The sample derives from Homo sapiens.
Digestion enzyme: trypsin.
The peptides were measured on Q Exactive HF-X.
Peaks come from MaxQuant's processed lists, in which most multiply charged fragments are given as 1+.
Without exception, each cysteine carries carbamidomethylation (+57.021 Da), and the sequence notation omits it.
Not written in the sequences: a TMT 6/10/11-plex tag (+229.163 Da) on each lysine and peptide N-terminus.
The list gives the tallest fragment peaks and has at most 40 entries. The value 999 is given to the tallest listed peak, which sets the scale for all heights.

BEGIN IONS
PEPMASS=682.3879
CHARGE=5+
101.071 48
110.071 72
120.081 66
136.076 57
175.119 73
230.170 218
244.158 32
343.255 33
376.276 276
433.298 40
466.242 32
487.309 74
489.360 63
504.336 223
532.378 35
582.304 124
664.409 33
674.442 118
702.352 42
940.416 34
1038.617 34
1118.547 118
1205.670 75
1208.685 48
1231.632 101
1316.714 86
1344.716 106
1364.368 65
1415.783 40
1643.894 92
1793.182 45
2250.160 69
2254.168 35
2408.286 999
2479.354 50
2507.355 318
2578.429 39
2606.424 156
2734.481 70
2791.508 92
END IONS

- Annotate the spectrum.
  imm Q at 101.071 | imm Y at 136.076 | cleaved tag at 230.170 | y2-NH3^2+ at 244.158 | y1 at 376.276 | y2-NH3 at 487.309 | y2 at 504.336 | y4 at 674.442 | b4 at 702.352 | b7 at 1316.714 | b8 at 1415.783 | b10 at 1643.894 | b14 at 2408.286 | a15 at 2479.354 | b15 at 2507.355 | a16 at 2578.429 | b16 at 2606.424 | b17 at 2734.481 | b18 at 2791.508

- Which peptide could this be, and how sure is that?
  {"ELDDQEKVLDKYEDVVQGLQK": 0.99}

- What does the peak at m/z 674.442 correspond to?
  Assignment for m/z 674.442: y4, i.e. the last 4 residues (GLQK), charge 1+.

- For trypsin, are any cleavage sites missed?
  The chain stayed uncut after K7 and K11, which makes 2.

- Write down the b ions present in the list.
  b4, b7, b8, b10, b14, b15, b16, b17 and b18.

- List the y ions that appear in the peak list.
  y1, y2 and y4.